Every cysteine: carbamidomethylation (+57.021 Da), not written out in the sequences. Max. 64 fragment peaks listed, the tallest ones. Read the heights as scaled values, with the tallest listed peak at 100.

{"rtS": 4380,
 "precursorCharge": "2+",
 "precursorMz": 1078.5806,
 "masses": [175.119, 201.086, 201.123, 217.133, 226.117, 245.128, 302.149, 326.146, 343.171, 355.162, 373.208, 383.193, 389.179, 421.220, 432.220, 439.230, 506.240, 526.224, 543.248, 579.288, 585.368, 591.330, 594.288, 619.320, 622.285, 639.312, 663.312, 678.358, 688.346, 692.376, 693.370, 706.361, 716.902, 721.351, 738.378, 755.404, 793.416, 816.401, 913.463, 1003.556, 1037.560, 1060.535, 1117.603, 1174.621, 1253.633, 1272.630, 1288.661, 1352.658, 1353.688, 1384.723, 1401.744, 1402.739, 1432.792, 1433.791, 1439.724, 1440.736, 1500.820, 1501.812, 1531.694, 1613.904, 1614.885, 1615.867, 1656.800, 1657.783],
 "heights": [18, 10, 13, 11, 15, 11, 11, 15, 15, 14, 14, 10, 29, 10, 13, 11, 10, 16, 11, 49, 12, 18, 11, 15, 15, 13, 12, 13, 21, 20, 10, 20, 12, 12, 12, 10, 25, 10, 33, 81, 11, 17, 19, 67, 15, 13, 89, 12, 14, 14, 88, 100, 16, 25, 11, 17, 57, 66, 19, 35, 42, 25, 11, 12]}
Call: AENGK[Carbamyl]LVINGNPITIFQER
Assignment confidence: 90%
Runners-up: none
Matched intensity: 56%
Cleavages seen: 13 of 18
Source protein: Glyceraldehyde-3-phosphate dehydrogenase (GAPDH, P04406)
Residues: 62-80
Protein's organism: Homo sapiens
Observed mass: 2155.147 Da
Residues whose order the peaks leave open: A1-E2, N3-K5, P12-I13, Q17-E18
What each peak is:
m/z 175.119: y1
m/z 201.086: b2
m/z 343.171: NGK[Carbamyl] internal
m/z 432.220: y3
m/z 526.224: b5-NH3
m/z 543.248: b5
m/z 579.288: y4
m/z 639.312: b6-NH3
m/z 692.376: y5
m/z 738.378: b7-NH3
m/z 755.404: b7
m/z 793.416: y6
m/z 1003.556: y8
m/z 1117.603: y9
m/z 1174.621: y10
m/z 1288.661: y11
m/z 1384.723: y12-NH3
m/z 1401.744: y12
m/z 1402.739: y12 13C
m/z 1500.820: y13
m/z 1501.812: y13 13C
m/z 1613.904: y14

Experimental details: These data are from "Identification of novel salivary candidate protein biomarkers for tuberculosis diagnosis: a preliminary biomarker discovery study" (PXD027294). The sample is from Homo sapiens. Experimental condition: material: saliva. Digestion of the proteins employed trypsin. Spectra were acquired by HCD fragmentation; the instrument was Q Exactive.